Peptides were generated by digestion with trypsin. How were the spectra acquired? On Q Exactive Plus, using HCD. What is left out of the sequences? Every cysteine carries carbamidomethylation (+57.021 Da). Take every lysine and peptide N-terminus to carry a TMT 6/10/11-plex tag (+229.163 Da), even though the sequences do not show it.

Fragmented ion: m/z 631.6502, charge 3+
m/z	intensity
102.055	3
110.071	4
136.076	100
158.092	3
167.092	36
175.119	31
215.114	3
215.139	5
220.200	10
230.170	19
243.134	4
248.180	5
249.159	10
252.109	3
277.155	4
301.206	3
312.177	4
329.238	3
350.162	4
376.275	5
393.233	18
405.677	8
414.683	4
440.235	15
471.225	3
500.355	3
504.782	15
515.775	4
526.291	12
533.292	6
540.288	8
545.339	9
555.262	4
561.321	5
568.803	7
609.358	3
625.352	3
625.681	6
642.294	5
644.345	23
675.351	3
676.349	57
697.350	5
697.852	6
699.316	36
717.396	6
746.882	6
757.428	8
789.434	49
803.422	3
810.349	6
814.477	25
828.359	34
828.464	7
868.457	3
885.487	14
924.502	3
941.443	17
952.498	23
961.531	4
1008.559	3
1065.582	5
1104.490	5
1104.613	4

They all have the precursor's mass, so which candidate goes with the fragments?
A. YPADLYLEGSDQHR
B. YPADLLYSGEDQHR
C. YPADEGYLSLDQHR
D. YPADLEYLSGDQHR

Final answer: A, YPADLYLEGSDQHR.

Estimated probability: 99%
Marked peaks:
immonium E	102.06
immonium H	110.07
immonium Y	136.08
y(1)-NH3	158.09
y(1)	175.12
int LE-CO	215.14
intact tag	230.17
int LE	243.13
int LY-CO	249.16
int LY	277.16
y(2)	312.18
y(6) 2+	350.16
b(1)	393.23
y(7)-H2O 2+	405.68
y(7) 2+	414.68
y(3)	440.24
y(8) 2+	471.23
y(4)	555.26
b(3)	561.32
y(5)	642.29
b(4)	676.35
y(6)	699.32
b(5)	789.43
y(7)-H2O	810.35
y(7)	828.36
a(6)	924.50
y(8)	941.44
b(6)	952.50
b(7)	1065.58